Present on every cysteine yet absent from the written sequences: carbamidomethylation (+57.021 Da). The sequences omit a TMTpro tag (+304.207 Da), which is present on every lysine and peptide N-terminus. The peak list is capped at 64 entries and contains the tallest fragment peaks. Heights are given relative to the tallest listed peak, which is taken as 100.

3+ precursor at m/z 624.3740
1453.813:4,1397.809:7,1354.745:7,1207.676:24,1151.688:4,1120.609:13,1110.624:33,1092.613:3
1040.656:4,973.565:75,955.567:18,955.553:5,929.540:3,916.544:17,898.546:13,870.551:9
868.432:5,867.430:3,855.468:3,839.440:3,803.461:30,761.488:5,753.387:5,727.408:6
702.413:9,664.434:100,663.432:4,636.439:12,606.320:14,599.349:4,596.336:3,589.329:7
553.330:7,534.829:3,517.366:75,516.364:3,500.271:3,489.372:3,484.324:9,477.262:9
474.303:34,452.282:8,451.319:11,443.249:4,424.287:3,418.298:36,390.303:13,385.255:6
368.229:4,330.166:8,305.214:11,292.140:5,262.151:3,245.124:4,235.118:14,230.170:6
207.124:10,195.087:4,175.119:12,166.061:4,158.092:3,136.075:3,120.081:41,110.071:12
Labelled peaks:
immonium H	110.071
immonium F	120.081
y1-NH3+	158.092
y1+	175.119
int HG	195.087
int PH-CO	207.124
int PH	235.118
y2-NH3+	245.124
y2+	262.151
int PHG	292.140
intact tag	305.214
int TLD	330.166
a1+	390.303
b1+	418.298
int ITLD	443.249
y4+	474.303
a2+	489.372
b2+	517.366
b7++	534.829
y5+	589.329
a3+	636.439
b3+	664.434
y6+	702.413
y13++	727.408
b4+	761.488
y7+	803.461
a5+	870.551
b5+	898.546
y8+	916.544
y9-H2O+	955.553
b6+	955.567
y9+	973.565
y10-H2O+	1092.613
y10+	1110.624
b8-H2O+	1151.688
y11+	1207.676
y12+	1354.745
b10+	1397.809
y13+	1453.813
Candidates:
1. IVFPHGITLDLVSR | confident, 99%
Formula: C81[13C]7H144N20[15N]2O22
Mass error: +0.0 ppm
Backbone bonds with an ion: 12 of 13
Taxon: Mus musculus
Neutral mass: 1870.100 Da
Order taken from the database: L11-V12
Probably co-isolated: WDFNFQQDVPLR, charge 3, m/z 623.66; its peaks: y3+ 385.255, y4+ 484.324, y5+ 599.349, b2+ 606.320, b3+ 753.387, y7+ 855.468, b4+ 867.430

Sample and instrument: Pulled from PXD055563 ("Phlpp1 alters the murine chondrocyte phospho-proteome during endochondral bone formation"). The sample was sourced from Mus musculus. Experimental condition: material: chondrocytes; extract: total protein (unenriched); fraction: 09. Digestion of the proteins employed trypsin. Instrument used: Orbitrap Fusion Lumos.